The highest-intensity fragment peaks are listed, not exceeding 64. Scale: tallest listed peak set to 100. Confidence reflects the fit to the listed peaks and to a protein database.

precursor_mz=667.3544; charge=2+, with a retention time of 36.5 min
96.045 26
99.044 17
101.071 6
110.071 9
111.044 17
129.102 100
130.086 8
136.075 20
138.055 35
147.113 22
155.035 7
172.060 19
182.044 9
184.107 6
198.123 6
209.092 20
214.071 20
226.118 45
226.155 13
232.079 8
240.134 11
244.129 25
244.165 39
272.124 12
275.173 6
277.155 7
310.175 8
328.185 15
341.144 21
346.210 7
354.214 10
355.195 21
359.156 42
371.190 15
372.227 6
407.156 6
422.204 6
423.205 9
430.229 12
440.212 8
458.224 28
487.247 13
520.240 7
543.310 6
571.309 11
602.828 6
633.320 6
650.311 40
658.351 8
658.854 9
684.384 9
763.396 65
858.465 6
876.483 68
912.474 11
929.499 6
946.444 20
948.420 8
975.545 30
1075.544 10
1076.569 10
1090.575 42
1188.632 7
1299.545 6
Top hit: DKDVILYDQPK, probability 0.99
Modifications: none | Elemental formula: C60H96N14O20 | Precursor error: +1.3 ppm | Intensity explained: 68% | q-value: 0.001 | Observed mass: 1332.694 Da
Annotation:
y(1) +K 147.113
y(2) +P 244.165
y(3) +Q 372.227
y(4) +D 487.247
y(5) +Y 650.311
y(6) +L 763.396
y(7) +I 876.483
y(8) +V 975.545
y(9) +D 1090.575
b(2) +DK 244.129
b(3) +D 359.156
b(4) +V 458.224
b(5) +I 571.309
b(6) +L 684.384
y(1)-H2O 129.102
y(1)-NH3 130.086
y(2)-H2O 226.155
y(3)-H2O 354.214
y(3)-NH3 355.195
y(7)-H2O 858.465
y(7)-NH3^2 430.229
b(2)-H2O 226.118
b(3)-H2O 341.144
b(4)-H2O 440.212
b(5)-H2O^2 277.155
a(5) 543.310
p-H2O^2 658.351
DVI internal 328.185
YDQ internal 407.156
LYDQ internal 520.240
immonium Q 101.071
immonium Y 136.075
p-H2O^2+i 658.854

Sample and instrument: Organism: Maribacter sp. MAR_2009_72. Recorded for this sample: strain: MAR_2009_72 (DSM 29384); material: cells; medium: HaHa_100V with 0.3 g/L casamino acids; treatment: galactose; dose: 2 g/L; time: harvest at OD600 0.25. The proteins underwent trypsin digestion. Data were collected with HCD fragmentation on Q Exactive HF.